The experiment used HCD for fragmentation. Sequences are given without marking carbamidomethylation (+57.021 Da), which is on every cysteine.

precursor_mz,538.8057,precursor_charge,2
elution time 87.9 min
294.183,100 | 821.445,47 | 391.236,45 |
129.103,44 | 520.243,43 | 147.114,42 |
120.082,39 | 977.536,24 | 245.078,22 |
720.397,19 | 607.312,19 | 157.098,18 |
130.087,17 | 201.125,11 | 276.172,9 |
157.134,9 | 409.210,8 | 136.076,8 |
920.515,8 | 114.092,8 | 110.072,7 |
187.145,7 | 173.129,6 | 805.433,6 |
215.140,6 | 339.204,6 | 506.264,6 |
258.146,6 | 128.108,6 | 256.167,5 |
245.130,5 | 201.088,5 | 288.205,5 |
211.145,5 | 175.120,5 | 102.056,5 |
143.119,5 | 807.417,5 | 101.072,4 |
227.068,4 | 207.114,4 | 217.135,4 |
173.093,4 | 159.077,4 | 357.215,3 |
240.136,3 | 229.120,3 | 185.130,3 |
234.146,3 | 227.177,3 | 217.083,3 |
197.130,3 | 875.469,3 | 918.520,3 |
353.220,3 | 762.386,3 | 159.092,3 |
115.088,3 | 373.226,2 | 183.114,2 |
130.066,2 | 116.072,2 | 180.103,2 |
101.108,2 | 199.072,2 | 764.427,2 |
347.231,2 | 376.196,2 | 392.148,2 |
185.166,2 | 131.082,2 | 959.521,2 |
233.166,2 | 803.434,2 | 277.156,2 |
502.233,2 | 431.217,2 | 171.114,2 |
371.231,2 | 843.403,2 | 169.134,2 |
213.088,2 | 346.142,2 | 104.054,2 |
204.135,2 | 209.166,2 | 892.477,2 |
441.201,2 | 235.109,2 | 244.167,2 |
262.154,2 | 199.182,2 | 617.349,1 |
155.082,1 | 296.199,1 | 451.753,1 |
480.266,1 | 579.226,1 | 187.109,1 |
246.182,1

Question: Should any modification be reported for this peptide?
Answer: No modification to report.

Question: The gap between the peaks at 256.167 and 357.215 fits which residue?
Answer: Observed 101.048, residue mass 101.048, matched to threonine (T).

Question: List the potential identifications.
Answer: {"VGVTITDPFK": 0.99}

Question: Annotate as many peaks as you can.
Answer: immonium K at 101.11 | immonium F at 120.08 | a2 at 129.10 | y1-NH3 at 130.09 | y1 at 147.11 | b2 at 157.10 | internal VT-CO at 173.13 | internal VT-H2O at 183.11 | internal TI-CO at 187.15 | internal TI-H2O at 197.13 | internal TD-H2O at 199.07 | internal VT at 201.13 | internal DP at 213.09 | internal TI at 215.14 | internal TD at 217.08 | internal PF-CO at 217.14 | internal GVT-H2O at 240.14 | internal PF at 245.13 | b3 at 256.17 | internal GVT at 258.15 | y2-H2O at 276.17 | y2-NH3 at 277.16 | y2 at 294.18 | b4-H2O at 339.20 | b4 at 357.22 | internal GVTI at 371.23 | y3-H2O at 373.23 | y3 at 391.24 | internal TITD at 431.22 | y8-H2O^2 at 451.75 | y9-H2O^2 at 480.27 | y4 at 506.26 | y5 at 607.31 | y6 at 720.40 | y7-H2O at 803.43 | y7 at 821.45 | y8 at 920.52 | y9-H2O at 959.52 | y9 at 977.54

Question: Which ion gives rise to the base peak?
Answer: That peak, m/z 294.183, is y2: the last 2 residues (FK), charge 1+.

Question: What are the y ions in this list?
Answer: y1, y2, y3, y4, y5, y6, y7, y8 and y9.